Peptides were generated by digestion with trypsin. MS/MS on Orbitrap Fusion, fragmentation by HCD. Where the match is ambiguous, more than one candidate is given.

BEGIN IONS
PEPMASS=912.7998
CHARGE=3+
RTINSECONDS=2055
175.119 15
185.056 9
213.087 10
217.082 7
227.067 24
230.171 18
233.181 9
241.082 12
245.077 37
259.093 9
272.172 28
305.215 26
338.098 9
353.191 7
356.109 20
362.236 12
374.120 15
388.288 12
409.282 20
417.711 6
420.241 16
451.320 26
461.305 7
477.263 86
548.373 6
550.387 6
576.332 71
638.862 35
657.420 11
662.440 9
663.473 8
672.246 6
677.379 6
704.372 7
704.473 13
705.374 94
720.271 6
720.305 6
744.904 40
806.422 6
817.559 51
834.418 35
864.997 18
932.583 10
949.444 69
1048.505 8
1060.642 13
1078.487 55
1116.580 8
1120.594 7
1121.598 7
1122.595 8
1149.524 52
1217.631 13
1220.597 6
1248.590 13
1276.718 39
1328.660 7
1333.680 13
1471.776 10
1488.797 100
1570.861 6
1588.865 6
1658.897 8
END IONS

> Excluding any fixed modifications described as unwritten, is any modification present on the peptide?
Yes, it has a TMTpro tag on the N-terminus and a TMTpro tag on K17.

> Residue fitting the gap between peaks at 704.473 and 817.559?
The residue matching the gap of 113.086 is leucine or isoleucine (L/I), residue mass 113.084.

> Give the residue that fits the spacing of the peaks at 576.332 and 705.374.
Gap 129.042: glutamate (E), residue mass 129.043.

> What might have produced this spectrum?
[TMTpro]-GDVEEDEAVPDSEQDIK[TMTpro]PR
Chance of being right: 99%

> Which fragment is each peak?
y10 at 1488.797 | b4 at 705.374 | b2 at 477.263 | b3 at 576.332 | b6 at 949.444 | b7 at 1078.487 | b8 at 1149.524 | y4 at 817.559 | y10^2+ at 744.904 | y8 at 1276.718 | int(ED) at 245.077 | y8^2+ at 638.862 | b5 at 834.418 | y2 at 272.172 | intact tag at 305.215 | int(ED-H2O) at 227.067 | int(EED-H2O) at 356.109 | y4^2+ at 409.282 | int(EED) at 374.120 | y1 at 175.119 | y3 at 704.473 | b9 at 1248.590 | y6 at 1060.642 | int(EE-H2O) at 241.082 | b1 at 362.236 | y5 at 932.583 | y10-NH3 at 1471.776 | int(PD) at 213.087 | int(EE) at 259.093 | y12 at 1658.897 | int(SE) at 217.082 | a5 at 806.422 | int(PDSEQD) at 672.246 | a4 at 677.379 | a9 at 1220.597

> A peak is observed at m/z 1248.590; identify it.
Assignment for m/z 1248.590: b9, i.e. the first 9 residues (GDVEEDEAV), charge 1+.